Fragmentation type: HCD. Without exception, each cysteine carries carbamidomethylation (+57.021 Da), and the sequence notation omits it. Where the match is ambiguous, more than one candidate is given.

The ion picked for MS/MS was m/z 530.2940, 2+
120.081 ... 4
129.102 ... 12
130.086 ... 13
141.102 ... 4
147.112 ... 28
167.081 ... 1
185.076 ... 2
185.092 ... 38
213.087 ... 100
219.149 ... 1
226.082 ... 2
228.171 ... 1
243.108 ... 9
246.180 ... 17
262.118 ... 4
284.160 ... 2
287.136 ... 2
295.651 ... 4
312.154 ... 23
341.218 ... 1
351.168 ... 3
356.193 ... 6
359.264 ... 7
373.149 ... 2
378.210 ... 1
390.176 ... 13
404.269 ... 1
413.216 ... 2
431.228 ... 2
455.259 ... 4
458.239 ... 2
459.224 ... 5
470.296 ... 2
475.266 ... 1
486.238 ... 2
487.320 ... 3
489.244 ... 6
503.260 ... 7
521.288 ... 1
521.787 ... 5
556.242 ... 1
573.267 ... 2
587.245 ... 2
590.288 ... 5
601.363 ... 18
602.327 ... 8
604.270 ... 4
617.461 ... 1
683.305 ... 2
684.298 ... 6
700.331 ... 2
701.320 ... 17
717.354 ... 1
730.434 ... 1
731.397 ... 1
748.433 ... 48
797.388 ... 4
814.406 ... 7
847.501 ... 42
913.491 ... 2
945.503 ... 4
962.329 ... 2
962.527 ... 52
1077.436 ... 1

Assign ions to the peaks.
y1 +K	147.112
y2 +V	246.180
y3 +I	359.264
y4 +Q	487.320
y5 +N	601.363
y6 +F	748.433
y7 +V	847.501
y8 +D	962.527
b2 +PD	213.087
b3 +V	312.154
b4 +F	459.224
b5 +N	573.267
b6 +Q	701.320
b7 +I	814.406
y1-H2O	129.102
y1-NH3	130.086
y2-H2O	228.171
y4-NH3	470.296
y8-NH3	945.503
b5-NH3	556.242
b6-NH3	684.298
b7-NH3	797.388
a2	185.092
a3	284.160
a4	431.228
p-H2O^2	521.288
internal-NQ	243.108
internal-FN	262.118
internal-QIV	341.218
internal-NQI	356.193
internal-FNQ	390.176
internal-NQIV	455.259
internal-VFNQ	489.244
internal-FNQI	503.260
immonium F	120.081

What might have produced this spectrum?
PDVFNQIVK (confident, 99%)